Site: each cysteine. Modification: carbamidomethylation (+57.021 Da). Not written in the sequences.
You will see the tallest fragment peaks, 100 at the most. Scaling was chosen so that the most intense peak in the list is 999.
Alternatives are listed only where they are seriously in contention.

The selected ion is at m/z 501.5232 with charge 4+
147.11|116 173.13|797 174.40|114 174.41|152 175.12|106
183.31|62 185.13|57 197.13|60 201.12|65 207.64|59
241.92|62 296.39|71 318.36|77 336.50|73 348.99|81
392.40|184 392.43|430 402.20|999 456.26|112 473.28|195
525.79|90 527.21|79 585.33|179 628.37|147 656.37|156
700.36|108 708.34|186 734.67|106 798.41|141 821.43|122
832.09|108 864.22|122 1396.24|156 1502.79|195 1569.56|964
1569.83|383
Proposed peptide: SILRDAVNELALHYFNK, highly likely
Elemental formula: C91H143N25O26 | Calculated mass: 2002.0636 Da | Precursor error: +0.0 ppm | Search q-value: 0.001 | From protein: T-complex protein 1 subunit delta (G4VHD9) | Residues: 302-318 | Taxon: Schistosoma mansoni | Measured neutral mass: 2002.064 Da
Peaks accounted for:
147.11: y1
173.13: a2
201.12: b2
456.26: LRDA internal
585.33: b5
628.37: a6
656.37: b6
708.34: y5
821.43: y6

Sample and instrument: Sample source (organism): Schistosoma mansoni. Sample conditions: material: esophageal fragment; time: adult, 45 days after mouse infection. The sample was digested using trypsin.